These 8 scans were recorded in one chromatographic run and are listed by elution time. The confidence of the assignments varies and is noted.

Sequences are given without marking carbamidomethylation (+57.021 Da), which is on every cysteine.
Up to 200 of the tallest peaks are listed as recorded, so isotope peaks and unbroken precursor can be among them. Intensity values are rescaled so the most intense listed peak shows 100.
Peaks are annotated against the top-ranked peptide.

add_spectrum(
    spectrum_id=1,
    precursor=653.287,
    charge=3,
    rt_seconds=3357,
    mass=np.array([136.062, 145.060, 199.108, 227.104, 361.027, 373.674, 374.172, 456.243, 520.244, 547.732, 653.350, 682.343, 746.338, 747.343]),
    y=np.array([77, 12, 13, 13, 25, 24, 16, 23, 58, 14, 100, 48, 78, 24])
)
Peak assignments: 746.338 y6 | 520.244 y4 | 682.343 y6-CH4SO | 373.674 y6(2+) | 747.343 y6 iso1 | 456.243 y4-CH4SO | 374.172 y6(2+) iso1 | 199.108 internal PE-CO | 227.104 internal PE
Assignment: KVSKDEENTT[+79.9663]PEPEM[+15.9949]K
Chance of being right: 35%
Other possibilities: KVS[+79.9663]KDEENTTPEPEM[+15.9949]K (15%); KVSKDEENT[+79.9663]TPEPEM[+15.9949]K (10%)
Too few site-determining ions to place the modification firmly.

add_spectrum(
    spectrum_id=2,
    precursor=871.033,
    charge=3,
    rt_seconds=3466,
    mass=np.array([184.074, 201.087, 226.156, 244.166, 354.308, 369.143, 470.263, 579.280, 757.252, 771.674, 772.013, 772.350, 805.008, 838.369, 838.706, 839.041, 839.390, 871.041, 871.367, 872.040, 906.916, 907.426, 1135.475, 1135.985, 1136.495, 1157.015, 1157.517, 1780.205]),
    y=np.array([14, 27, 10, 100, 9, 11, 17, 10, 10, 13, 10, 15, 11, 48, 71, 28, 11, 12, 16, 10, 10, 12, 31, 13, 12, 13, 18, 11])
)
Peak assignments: 244.166 y2 | 838.706 parent-H3PO4(3+) iso1 | 838.369 parent-H3PO4(3+) | 1135.475 b22-H3PO4(2+) | 839.041 parent-H3PO4(3+) iso2 | 201.087 b2 | 1157.517 y22-H3PO4(2+) iso1 | 470.263 y4 | 1157.015 y22-H3PO4(2+) | 1135.985 b22-H3PO4(2+) iso1 | 1136.495 b22-H3PO4(2+) iso2 | 907.426 y16-H3PO4(2+) iso1 | 579.280 y10(2+) | 226.156 y2-H2O | 906.916 y16-H3PO4(2+)
Assignment: AEGGEDAAKTQNS[+79.9663]DDDATREPEPK
Chance of being right: 30%
Other possibilities: AEGGEDAAKT[+79.9663]QNSDDDATREPEPK (20%); AEGGEDAAKTQNSDDDAT[+79.9663]REPEPK (5%)
Too few site-determining ions to place the modification firmly.

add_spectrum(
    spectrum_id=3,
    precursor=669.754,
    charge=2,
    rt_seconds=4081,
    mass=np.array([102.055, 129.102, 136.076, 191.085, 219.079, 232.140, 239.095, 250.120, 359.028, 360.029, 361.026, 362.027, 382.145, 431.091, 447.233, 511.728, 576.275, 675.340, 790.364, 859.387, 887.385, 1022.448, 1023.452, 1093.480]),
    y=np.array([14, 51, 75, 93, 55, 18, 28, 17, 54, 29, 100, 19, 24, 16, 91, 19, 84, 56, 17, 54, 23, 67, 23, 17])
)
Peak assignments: 191.085 a2 | 447.233 y5 | 576.275 y6 | 136.076 immonium Y | 1022.448 y10-H3PO4 | 675.340 y7 | 219.079 b2 | 859.387 y9-H3PO4 | 382.145 b3 | 1023.452 y10-H3PO4 iso1 | 511.728 y10-H3PO4(2+) | 232.140 y2 | 790.364 y8 | 1093.480 y11-H3PO4 | 102.055 immonium E
Assignment: M[+15.9949]AYS[+79.9663]DVEGASGR
Chance of being right: 99%
Other possibilities: none close
Modifications: oxidation on M1 and phosphorylation on S4 | Species: Caenorhabditis elegans

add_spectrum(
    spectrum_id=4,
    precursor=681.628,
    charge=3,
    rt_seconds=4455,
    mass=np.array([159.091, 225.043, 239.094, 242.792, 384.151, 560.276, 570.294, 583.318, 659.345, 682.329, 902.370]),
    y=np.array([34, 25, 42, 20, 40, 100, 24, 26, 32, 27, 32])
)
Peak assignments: 560.276 y6 | 159.091 immonium W | 902.370 y8 | 659.345 y7
Assignment: NAHSATTWSGQY[+79.9663]VGGAEAR
Chance of being right: 35%
Other possibilities: NAHS[+79.9663]ATTWSGQYVGGAEAR (10%); NAHSATTWS[+79.9663]GQYVGGAEAR (5%); NAHSATT[+79.9663]WSGQYVGGAEAR (5%)
Too few site-determining ions to place the modification firmly.

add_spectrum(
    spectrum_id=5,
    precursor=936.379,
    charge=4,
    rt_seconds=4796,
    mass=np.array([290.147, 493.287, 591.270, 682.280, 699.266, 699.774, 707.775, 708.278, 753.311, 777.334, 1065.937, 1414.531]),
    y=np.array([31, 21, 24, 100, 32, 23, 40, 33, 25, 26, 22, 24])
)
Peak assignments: 682.280 y6 | 707.775 y12(2+) | 708.278 y12(2+) iso1 | 699.266 y12-NH3(2+) | 290.147 y2 | 753.311 b18(3+) | 1414.531 y12 | 591.270 b5 | 699.774 y12-NH3(2+) iso1 | 493.287 b5-H3PO4
Assignment: GVPRT[+79.9663]PPYENEHEHQDYQAPDDYNQGGYDDR
Chance of being right: 55%
Other possibilities: none close

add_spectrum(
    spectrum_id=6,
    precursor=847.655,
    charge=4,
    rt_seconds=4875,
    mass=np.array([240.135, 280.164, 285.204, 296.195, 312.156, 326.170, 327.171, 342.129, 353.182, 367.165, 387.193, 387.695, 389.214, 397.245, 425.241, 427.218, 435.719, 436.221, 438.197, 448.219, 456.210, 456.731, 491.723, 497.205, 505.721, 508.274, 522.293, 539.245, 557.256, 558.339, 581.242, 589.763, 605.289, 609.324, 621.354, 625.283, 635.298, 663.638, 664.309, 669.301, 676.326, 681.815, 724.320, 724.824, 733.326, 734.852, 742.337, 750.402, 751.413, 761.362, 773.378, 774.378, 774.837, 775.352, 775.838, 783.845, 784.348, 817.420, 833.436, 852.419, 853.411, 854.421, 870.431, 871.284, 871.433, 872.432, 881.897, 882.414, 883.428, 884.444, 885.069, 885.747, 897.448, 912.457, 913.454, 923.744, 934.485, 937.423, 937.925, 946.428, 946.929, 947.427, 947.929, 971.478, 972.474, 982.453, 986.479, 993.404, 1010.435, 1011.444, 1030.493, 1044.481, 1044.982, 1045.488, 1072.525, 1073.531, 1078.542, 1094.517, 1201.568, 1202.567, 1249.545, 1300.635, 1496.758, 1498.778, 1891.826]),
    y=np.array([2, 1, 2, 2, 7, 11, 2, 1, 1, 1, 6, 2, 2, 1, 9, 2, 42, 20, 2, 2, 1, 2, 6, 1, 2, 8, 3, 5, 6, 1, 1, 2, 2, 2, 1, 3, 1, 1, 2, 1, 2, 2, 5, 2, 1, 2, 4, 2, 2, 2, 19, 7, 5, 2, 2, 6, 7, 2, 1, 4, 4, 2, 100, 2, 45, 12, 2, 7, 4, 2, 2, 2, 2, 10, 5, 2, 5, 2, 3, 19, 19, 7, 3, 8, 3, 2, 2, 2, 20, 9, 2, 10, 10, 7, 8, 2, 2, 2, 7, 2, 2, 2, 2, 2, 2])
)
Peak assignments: 870.431 y8 | 871.433 y8 iso1 | 435.719 y8(2+) | 1010.435 b8 | 436.221 y8(2+) iso1 | 946.428 b17(2+) | 946.929 b17(2+) iso1 | 773.378 y7 | 872.432 y8 iso2 | 326.170 internal PVE | 1044.481 b19(2+) | 912.457 b8-H3PO4 | 1044.982 b19(2+) iso1 | 425.241 internal VEPV | 1011.444 b8 iso1 | 971.478 y9 | 1072.525 y10 | 947.427 b17(2+) iso2 | 1201.568 y11 | 784.348 b14(2+) iso1 | 1045.488 b19(2+) iso2 | 774.378 y7 iso1 | 387.193 y7(2+) | 783.845 b14(2+) | 557.256 internal PAASET | 724.320 b13-H2O(2+) | 913.454 b8-H3PO4 iso1 | 774.837 b14-H2O(2+) | 853.411 y8-NH3 | 852.419 y8-H2O | 937.925 b17-H2O(2+) iso1 | 522.293 internal PVEPV | 625.283 b11(2+) | 972.474 y9 iso1 | 947.929 b17(2+) iso3 | 676.326 y6 | 605.289 y5 | 240.135 internal PAA | 724.824 b13-H2O(2+) iso1 | 1202.567 y11 iso1 | 1073.531 y10 iso1 | 734.852 b14-H3PO4(2+) | 937.423 b17-H2O(2+) | 427.218 internal ETPV | 389.214 y3 | 296.195 internal PVV | 505.721 b8(2+) | 327.171 internal PVE iso1 | 456.731 b8-H3PO4(2+) | 1300.635 y12 | 881.897 b16(2+) | 993.404 b8-NH3 | 1891.826 b17 | 589.763 b10(2+) | 1496.758 y14 | 1249.545 b11 | 387.695 y7(2+) iso1 | 854.421 y8-NH3 iso1 | 285.204 b2 | 497.205 b8-NH3(2+) | 456.210 internal PAASE | 663.638 b18(3+) | 733.326 b13(2+) | 581.242 b4 | 353.182 internal PPAS
Assignment: RKS[+79.9663]ESENVPAASETPVEPVVETTPPASENQK
Chance of being right: 80%
Other possibilities: RKSES[+79.9663]ENVPAASETPVEPVVETTPPASENQK (15%)
Too few site-determining ions to place the modification firmly.
Species: Caenorhabditis elegans

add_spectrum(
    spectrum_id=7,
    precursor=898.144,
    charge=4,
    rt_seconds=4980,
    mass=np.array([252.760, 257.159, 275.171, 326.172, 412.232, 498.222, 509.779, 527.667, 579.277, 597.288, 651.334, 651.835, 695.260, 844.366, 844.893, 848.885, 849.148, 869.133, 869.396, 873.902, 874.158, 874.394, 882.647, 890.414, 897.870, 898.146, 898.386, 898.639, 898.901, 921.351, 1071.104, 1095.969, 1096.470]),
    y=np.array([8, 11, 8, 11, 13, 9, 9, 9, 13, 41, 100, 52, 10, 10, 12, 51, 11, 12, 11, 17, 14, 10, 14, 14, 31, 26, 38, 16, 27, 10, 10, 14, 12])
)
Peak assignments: 651.334 y11(2+) | 651.835 y11(2+) iso1 | 597.288 b6-H3PO4 | 898.146 parent(4+) | 890.414 y22(3+) | 1095.969 b19-H3PO4(2+) | 412.232 y3 | 1096.470 b19-H3PO4(2+) iso1 | 326.172 b3 | 257.159 y2-H2O | 921.351 b8 | 695.260 b6 | 509.779 y8(2+) | 275.171 y2
Assignment: VPESTT[+79.9663]PEPLSVDQERDM[+15.9949]T[+79.9663]PGEHELQVHQK
Chance of being right: 10%
Other possibilities: VPES[+79.9663]TTPEPLSVDQERDM[+15.9949]T[+79.9663]PGEHELQVHQK (10%); VPESTT[+79.9663]PEPLS[+79.9663]VDQERDM[+15.9949]TPGEHELQVHQK (10%); VPES[+79.9663]TTPEPLS[+79.9663]VDQERDM[+15.9949]TPGEHELQVHQK (10%)
Too few site-determining ions to place the modification firmly.

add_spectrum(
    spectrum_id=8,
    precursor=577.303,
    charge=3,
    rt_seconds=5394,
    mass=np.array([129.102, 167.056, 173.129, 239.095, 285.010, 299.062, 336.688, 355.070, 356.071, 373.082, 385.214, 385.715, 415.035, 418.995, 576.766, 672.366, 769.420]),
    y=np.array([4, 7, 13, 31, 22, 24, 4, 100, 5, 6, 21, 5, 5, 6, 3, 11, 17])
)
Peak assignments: 385.214 y7(2+) | 769.420 y7 | 173.129 a2 | 672.366 y6 | 385.715 y7(2+) iso1 | 336.688 y6(2+)
Assignment: SLS[+79.9663]PGKTPLPPSEALR
Chance of being right: 45%
Other possibilities: S[+79.9663]LSPGKTPLPPSEALR (10%)
Too few site-determining ions to place the modification firmly.

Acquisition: The biological material was derived from Caenorhabditis elegans. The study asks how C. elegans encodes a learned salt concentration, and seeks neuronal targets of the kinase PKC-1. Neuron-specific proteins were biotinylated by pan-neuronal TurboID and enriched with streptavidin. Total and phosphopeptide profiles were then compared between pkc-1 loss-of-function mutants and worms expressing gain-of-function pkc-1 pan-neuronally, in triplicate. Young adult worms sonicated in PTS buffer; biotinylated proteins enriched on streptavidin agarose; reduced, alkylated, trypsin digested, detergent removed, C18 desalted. Conditions of this sample: material: whole animals, neuronal proteins labelled by TurboID; genotype: pan-neuronal pkc-1(A160E) gain of function; pan-neuronal TurboID; time: young adult; extract: streptavidin-enriched proteins, phosphopeptides. Proteins were proteolysed with trypsin. Instrument = Q Exactive HF; fragmentation = HCD.